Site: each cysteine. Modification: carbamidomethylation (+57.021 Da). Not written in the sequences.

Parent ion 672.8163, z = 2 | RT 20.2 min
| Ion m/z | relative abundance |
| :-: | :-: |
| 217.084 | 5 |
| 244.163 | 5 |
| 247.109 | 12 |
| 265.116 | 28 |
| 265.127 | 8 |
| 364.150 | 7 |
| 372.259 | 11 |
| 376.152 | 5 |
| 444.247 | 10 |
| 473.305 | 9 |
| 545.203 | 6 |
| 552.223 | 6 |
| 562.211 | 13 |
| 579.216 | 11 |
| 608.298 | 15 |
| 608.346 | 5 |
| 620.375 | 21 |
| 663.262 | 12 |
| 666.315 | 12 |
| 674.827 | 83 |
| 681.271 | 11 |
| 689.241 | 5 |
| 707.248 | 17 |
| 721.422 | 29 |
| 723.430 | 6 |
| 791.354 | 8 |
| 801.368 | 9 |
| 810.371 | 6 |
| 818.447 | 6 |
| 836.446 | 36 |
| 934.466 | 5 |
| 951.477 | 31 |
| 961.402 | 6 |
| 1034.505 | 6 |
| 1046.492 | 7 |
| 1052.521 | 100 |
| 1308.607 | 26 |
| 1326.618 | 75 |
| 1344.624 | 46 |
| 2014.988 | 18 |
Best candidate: EYTDDTFTKPK
Confidence: 99%
Modified residues: none
Calculated mass: 1343.6245 Da
Error: -4.8 ppm
Bonds covered: 9 of 10
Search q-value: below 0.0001
Protein: ferroxidase (cp, A0A6P6J1W4)
Residues: 799-809
Residues whose order the peaks leave open: P10-K11
Ion assignments: 244.163 (y2); 265.116 (a2); 364.150 (DTF internal); 372.259 (y3); 376.152 (b3-H2O); 473.305 (y4); 608.298 (y10^2); 620.375 (y5); 707.248 (b6-H2O); 721.422 (y6); 818.447 (y7-H2O); 836.446 (y7); 951.477 (y8); 1034.505 (y9-H2O); 1052.521 (y9); 1344.624 (precursor)

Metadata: The digesting enzyme was trypsin. Instrument of acquisition: timsTOF Pro.